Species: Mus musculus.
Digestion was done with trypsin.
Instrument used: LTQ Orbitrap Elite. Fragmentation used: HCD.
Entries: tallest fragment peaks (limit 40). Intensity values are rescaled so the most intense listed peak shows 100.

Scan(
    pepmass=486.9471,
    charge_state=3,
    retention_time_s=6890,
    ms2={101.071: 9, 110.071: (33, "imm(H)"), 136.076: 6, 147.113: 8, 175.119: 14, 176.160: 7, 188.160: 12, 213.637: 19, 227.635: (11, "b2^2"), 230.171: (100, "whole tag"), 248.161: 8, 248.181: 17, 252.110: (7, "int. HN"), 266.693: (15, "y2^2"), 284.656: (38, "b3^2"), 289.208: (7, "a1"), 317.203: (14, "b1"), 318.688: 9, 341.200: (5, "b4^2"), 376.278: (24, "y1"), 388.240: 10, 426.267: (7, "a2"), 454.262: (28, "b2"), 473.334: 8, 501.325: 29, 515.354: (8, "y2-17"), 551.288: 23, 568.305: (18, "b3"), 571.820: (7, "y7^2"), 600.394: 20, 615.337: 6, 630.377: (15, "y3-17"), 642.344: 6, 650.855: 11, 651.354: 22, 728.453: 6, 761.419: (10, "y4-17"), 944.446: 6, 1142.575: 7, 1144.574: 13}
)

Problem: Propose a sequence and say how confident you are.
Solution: [+229.1629]-SHNLMDRK[+229.1629], probability 0.99

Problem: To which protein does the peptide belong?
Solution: Zinc finger CCCH-type antiviral protein 1 (Zc3hav1, Q3UPF5), residues 190 to 197.

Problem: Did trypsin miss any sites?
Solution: 1 missed: after R7.

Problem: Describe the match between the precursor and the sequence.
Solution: Using the theoretical m/z of 486.9466, one obtains an error of +1.1 ppm.